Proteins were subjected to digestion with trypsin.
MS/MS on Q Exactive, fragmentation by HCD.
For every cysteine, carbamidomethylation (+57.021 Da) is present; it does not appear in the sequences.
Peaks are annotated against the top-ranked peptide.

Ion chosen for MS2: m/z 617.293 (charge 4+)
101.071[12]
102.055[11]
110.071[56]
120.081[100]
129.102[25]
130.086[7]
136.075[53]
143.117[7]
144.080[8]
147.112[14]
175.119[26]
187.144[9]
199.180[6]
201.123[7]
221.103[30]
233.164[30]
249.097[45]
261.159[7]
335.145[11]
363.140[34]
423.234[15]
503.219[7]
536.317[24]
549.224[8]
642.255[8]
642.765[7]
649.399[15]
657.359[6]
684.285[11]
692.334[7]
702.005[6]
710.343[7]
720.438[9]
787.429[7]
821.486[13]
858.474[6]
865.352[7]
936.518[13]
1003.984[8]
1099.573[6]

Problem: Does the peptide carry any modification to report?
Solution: Yes. Mods: cyclisation to pyroglutamate on the N-terminus.

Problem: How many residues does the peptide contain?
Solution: Residues: 21.

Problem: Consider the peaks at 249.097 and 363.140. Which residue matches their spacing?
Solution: Here the gap is 114.043, a match for asparagine (N) with its residue mass of 114.043.

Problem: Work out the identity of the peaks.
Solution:
ion	m/z
y1 +R	175.119
y3 +FT	423.234
y4 +L	536.317
y5 +I	649.399
y6 +A	720.438
y7 +T	821.486
y8 +D	936.518
y9 +Y	1099.573
y17++	1003.984
y18+++ +P	702.005
b2 +[-17.0265]-QH	249.097
b3 +N	363.140
b12++	684.285
b14+++ +YD	549.224
y12-NH3++	710.343
a2	221.103
a3	335.145
internal LF-CO	233.164
internal LF	261.159
imm(Q)	101.071
imm(E)	102.055
imm(H)	110.071
imm(F)	120.081
imm(Y)	136.075

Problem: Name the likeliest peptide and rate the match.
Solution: [-17.0265]-QHNPPSDRDAEHYDTAILFTR (prob. 0.99)

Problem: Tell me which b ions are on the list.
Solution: b2, b3, b12 and b14.